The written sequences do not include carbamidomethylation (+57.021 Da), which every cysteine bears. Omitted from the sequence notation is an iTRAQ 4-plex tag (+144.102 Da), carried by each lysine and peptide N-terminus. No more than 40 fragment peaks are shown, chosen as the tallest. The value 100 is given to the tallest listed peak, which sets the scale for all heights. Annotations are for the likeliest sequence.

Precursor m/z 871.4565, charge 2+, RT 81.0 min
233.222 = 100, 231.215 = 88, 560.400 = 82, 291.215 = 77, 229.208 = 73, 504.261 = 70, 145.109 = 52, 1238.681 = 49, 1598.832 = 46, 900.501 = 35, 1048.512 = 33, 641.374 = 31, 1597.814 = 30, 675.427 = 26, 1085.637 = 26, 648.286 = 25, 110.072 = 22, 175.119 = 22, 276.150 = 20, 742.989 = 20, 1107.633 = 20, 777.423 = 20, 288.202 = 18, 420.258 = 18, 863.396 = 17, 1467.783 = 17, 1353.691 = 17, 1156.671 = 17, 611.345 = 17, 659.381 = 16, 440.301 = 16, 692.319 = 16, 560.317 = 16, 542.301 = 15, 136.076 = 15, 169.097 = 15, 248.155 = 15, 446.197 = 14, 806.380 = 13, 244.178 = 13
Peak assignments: 560.400: y3, 291.215: y1, 504.261: b3, 145.109: whole tag, 675.427: y4, 276.150: b1, 1107.633: y8, 1353.691: y10, 692.319: b5, 248.155: a1
Proposed sequence: MLDMGFIDDIRK
ID confidence: good
Error: -9.3 ppm
Matched intensity: 32%
Precursor neutral mass: 1740.898 Da
Order taken from the database: F6-D8, I10-R11

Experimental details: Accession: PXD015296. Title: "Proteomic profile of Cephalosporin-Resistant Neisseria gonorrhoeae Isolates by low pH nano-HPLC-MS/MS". Sample: Neisseria gonorrhoeae. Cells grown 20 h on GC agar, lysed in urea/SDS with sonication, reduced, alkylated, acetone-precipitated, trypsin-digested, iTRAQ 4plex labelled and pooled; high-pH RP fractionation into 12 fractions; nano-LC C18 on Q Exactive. Recorded for this sample: material: cells; medium: GC agar; time: 20 h growth; extract: whole-cell lysate, tryptic peptides; itraq channels: reference strain ATCC 49226 (114) and three cephalosporin-resistant clinical isolates (115, 116, 117). Protease used: trypsin. Mass spectrometer used: Q Exactive.